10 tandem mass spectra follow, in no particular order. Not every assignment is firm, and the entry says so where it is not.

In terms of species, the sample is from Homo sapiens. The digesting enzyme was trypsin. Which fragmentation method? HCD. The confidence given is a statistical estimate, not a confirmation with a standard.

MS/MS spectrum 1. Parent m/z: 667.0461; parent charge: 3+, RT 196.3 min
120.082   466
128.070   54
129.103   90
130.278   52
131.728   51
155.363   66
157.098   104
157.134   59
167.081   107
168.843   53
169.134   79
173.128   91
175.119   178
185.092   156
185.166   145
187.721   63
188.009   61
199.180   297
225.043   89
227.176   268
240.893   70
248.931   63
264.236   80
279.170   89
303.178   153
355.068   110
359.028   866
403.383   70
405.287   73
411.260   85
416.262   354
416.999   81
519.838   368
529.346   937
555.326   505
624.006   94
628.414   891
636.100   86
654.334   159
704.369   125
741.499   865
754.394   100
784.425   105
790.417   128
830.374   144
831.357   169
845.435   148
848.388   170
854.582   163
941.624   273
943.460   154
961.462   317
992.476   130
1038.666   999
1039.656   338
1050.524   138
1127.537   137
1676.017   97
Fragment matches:
175.119: y1
303.178: y2
416.262: y3
529.346: y4
628.414: y5
741.499: y6
854.582: y7
941.624: y8
1038.666: y9
519.838: y9++
961.462: b9
830.374: b8-H2O
831.357: b8-NH3
943.460: b9-H2O
1127.537: b11-H2O
157.098: internal-PS-CO
167.081: internal-PS-H2O
185.092: internal-PS
199.180: internal-LL-CO
227.176: internal-LL
411.260: internal-SLLP
120.082: immonium F
Match: FGAQN(+0.98)ESLLPSILVLLQR [toss-up] / FGAQ(+0.98)NESLLPSILVLLQR [toss-up]
Protein: Coatomer subunit gamma-2 (COPG2, Q9UBF2)

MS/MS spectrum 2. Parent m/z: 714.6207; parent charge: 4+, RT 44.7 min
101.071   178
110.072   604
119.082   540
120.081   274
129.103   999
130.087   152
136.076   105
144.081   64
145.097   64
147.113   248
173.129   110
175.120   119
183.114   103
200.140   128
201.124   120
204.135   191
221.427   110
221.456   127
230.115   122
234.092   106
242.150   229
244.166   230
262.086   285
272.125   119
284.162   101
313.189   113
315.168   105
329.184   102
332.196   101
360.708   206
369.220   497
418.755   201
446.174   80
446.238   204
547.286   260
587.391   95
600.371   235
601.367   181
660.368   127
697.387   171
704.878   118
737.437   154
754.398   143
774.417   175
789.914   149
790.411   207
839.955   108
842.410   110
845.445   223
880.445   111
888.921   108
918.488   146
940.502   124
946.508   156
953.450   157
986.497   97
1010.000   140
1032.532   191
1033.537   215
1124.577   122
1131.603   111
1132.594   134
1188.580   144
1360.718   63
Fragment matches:
147.113: y1
204.135: y2
332.196: y3
446.238: y4
547.286: y5
660.368: y6
774.417: y7
845.445: y8
946.508: y9
888.921: y16++
953.450: y17++
1010.000: y18++
200.140: b2
600.371: b6
737.437: b7
369.220: b7++
418.755: b8++
704.878: b13++
129.103: y1-H2O
130.087: y1-NH3
315.168: y3-NH3
183.114: b2-NH3
360.708: b7-NH3++
1032.532: b19-NH3++
173.129: internal-SL-CO
201.124: internal-SL
230.115: internal-QT
329.184: internal-NLT
101.071: immonium Q
110.072: immonium H
Match: KASLSLHVLETNDEKDQTANLTNQGK at M+1 [very likely]
Protein: Solute carrier organic anion transporter family member 1B1 (SLCO1B1, Q9Y6L6)

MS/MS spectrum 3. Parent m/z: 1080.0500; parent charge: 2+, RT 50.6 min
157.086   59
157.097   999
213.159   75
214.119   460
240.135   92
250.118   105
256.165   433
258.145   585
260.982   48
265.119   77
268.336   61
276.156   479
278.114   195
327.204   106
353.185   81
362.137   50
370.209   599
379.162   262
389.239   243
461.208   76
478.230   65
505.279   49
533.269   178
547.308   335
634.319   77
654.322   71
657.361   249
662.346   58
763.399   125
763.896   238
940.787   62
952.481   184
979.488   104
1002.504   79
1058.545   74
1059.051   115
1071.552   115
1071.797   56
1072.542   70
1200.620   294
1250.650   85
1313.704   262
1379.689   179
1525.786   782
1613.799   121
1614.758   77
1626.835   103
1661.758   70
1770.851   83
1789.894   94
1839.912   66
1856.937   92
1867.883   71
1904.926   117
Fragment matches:
276.156: y2
389.239: y3
547.308: y5
1200.620: y11
1313.704: y12
657.361: y12++
1525.786: y14
763.399: y14++
1626.835: y15
1789.894: y16
952.481: y17++
157.097: b1
256.165: b2
370.209: b3
533.269: b4
634.319: b5
1770.851: b16
258.145: y2-H2O
353.185: b3-NH3
505.279: a4
214.119: internal-VN
250.118: internal-NY-CO
265.119: internal-YT
278.114: internal-NY
379.162: internal-NYT
478.230: internal-VNYT
654.322: internal-PRDAVD
Match: (+43.01)-IVNYTPDLPRDAVDSAIEK [near certain]
Protein: Stromelysin-2 (MMP10, P09238)

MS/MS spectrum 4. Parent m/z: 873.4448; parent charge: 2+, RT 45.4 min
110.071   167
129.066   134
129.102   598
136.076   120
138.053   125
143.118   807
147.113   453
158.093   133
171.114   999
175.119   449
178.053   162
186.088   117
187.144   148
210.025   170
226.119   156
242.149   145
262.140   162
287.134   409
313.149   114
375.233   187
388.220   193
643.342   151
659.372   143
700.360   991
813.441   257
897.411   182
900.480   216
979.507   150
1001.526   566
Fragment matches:
147.113: y1
262.140: y2
643.342: y6
700.360: y7
813.441: y8
900.480: y9
1001.526: y10
171.114: b2
242.149: b3
129.102: y1-H2O
143.118: a2
Match: AVAN(+0.98)TMRTSLGPNGLDK [very likely] / AVANTMR(+0.98)TSLGPNGLDK [long shot]
Protein: T-complex protein 1 subunit epsilon (CCT5, P48643)

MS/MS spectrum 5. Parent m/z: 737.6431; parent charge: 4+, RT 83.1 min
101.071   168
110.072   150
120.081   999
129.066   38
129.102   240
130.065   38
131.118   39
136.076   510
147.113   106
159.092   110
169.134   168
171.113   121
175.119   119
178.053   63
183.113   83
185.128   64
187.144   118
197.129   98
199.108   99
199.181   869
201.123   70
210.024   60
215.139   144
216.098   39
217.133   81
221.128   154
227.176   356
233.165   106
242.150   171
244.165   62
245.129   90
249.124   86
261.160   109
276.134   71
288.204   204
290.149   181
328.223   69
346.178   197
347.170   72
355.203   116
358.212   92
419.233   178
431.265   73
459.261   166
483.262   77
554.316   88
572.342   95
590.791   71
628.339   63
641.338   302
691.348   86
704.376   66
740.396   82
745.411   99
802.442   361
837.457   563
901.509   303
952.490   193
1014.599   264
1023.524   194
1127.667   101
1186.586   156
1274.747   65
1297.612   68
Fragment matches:
147.113: y1
641.338: y6
837.457: y8
419.233: y8++
952.490: y9
1023.524: y10
1186.586: y11
227.176: b2
328.223: b3
129.102: y1-H2O
201.123: y2-NH3
1297.612: y12-NH3
199.181: a2
169.134: internal-PV-CO
185.128: internal-AL
187.144: internal-IT-CO
197.129: internal-PV
215.139: internal-IT
221.128: internal-TF-CO
242.150: internal-LQ
249.124: internal-TF
276.134: internal-QF
347.170: internal-FQA
101.071: immonium Q
110.072: immonium H
120.081: immonium F
136.076: immonium Y
Match: IITFTKNNQFQALLQYADPVSAQHAK at M+1 [very likely]
Protein: Polypyrimidine tract-binding protein 1 (PTBP1, P26599)

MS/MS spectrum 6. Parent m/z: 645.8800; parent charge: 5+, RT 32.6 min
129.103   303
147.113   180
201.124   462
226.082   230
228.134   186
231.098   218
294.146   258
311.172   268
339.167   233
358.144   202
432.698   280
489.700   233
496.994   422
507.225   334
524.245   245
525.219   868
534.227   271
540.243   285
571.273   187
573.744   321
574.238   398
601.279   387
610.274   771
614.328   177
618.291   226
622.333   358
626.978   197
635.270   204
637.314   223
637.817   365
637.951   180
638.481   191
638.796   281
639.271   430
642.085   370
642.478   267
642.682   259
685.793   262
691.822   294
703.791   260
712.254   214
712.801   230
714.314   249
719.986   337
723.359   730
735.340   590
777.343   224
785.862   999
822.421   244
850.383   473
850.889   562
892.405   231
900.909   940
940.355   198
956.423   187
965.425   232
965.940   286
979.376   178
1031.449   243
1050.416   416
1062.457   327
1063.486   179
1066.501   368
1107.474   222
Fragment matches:
147.113: y1
507.225: y4
432.698: y7++
1107.474: y9
618.291: y10++
691.822: y11++
735.340: y12++
785.862: y13++
524.245: y13+++
850.383: y14++
900.909: y15++
965.425: y16++
719.986: y18+++
129.103: y1-H2O
777.343: y13-NH3++
956.423: y16-H2O++
226.082: b2-H2O
339.167: b3-H2O
979.376: b9-H2O
1050.416: b10-H2O
574.238: b11-H2O++
642.478: parent-NH3^5
358.144: internal-PME
642.682: parent-NH3^5 isotope
850.889: y14++ isotope
Match: Q(+0.98)NLEGDHSDAPMETETSFKNENKDNMDK [toss-up] / QNLEGDHSDAPMETETSFKNENKDNMDK at M+1 [long shot] / QN(+0.98)LEGDHSDAPMETETSFKNENKDNMDK [long shot]
Protein: Heat shock 70 kDa protein 4L (HSPA4L, O95757)

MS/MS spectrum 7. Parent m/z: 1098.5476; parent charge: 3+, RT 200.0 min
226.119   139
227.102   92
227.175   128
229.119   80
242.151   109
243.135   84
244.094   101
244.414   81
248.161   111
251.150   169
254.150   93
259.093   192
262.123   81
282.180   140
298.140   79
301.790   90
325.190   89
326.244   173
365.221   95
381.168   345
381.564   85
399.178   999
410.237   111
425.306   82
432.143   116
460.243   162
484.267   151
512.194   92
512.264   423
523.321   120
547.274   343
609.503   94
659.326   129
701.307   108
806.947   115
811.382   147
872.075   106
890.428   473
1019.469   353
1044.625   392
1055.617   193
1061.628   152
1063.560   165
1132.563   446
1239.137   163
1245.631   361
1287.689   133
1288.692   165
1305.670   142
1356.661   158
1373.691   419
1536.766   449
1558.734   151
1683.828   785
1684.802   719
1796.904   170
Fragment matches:
890.428: y8
1019.469: y9
1132.563: y10
1245.631: y11
1373.691: y12
1536.766: y13
1683.828: y14
1796.904: y15
1356.661: y12-NH3
244.094: internal-EGG
399.178: internal-NFH
512.264: internal-NFHI
Match: (+42.01)-VVHQNHGERNFHIFYQLLEGGEEETLR [very likely]
Protein: Unconventional myosin-Ic (MYO1C, O00159)

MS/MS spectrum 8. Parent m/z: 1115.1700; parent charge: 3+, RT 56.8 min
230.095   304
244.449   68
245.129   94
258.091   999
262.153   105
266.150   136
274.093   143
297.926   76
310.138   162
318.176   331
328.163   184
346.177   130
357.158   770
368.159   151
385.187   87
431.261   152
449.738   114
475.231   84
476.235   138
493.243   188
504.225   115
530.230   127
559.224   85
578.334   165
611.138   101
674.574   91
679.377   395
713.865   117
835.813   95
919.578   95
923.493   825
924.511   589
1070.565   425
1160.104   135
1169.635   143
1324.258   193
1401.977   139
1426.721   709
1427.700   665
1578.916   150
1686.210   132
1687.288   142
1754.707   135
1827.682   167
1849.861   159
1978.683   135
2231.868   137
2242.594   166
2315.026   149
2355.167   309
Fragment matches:
318.176: y3
431.261: y4
578.334: y5
679.377: y6
923.493: y8
1070.565: y9
1169.635: y10
1426.721: y12
713.865: y12++
368.159: b3
328.163: internal-VGGN
346.177: internal-PFT
357.158: internal-PC(+57.02)V
493.243: internal-FPFT
504.225: internal-PC(+57.02)VF
530.230: internal-PETAM
Match: YGFC(+57.02)PETAMSTVGGNSEGAPC(+57.02)VFPFTFLGNK at M+1 [very likely]
Protein: 72 kDa type IV collagenase (MMP2, P08253)

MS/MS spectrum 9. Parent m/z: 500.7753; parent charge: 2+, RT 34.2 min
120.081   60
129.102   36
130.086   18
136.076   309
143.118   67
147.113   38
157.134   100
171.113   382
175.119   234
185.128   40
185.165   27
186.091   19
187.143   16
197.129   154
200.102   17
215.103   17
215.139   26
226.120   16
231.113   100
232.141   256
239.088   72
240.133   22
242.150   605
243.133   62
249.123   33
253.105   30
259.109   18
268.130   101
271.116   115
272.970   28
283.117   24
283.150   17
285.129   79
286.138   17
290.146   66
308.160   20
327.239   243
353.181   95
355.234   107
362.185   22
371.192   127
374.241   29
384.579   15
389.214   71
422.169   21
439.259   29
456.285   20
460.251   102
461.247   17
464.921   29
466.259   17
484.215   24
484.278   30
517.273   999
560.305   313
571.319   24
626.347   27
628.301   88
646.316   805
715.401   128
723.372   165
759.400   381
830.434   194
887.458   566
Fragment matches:
175.119: y1
290.146: y2
389.214: y3
460.251: y4
517.273: y5
646.316: y6
759.400: y7
830.434: y8
887.458: y9
171.113: b2
242.150: b3
355.234: b4
484.278: b5
628.301: y6-H2O
143.118: a2
327.239: a4
456.285: a5
157.134: internal-AL-CO
185.128: internal-AL
215.103: internal-VD
215.139: internal-LQ(+0.98)-CO
243.133: internal-LQ(+0.98)
286.138: internal-AVD
371.192: internal-GALQ(+0.98)
Match: IGALQ(+0.98)GAVDR [near certain]
Protein: Conserved oligomeric Golgi complex subunit 5 (COG5, Q9UP83)

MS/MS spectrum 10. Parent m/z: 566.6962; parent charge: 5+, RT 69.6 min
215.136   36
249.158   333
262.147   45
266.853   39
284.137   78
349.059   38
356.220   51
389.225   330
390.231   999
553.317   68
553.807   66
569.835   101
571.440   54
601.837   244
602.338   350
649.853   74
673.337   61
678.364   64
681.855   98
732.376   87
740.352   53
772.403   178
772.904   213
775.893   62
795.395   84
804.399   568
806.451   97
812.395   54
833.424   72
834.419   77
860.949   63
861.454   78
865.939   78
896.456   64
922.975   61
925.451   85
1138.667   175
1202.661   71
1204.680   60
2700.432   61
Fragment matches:
678.364: y5
806.451: y6
553.317: y8++
1202.661: y9
601.837: y9++
681.855: y10++
732.376: y11++
775.893: y12++
804.399: y13++
860.949: y14++
896.456: y15++
925.451: b7
1138.667: y9-CH4SO
569.835: y9-CH4SO++
649.853: y10-CH4SO++
673.337: y10-NH3++
772.403: y13-CH4SO++
795.395: y13-H2O++
249.158: a2
602.338: y9++ isotope
772.904: y13-CH4SO++ isotope
861.454: y14++ isotope
Match: IYGKWYNLAIGSTC(+57.02)PWLKKIM(+15.99)DR [near certain]
Protein: Protein AMBP (AMBP, P02760)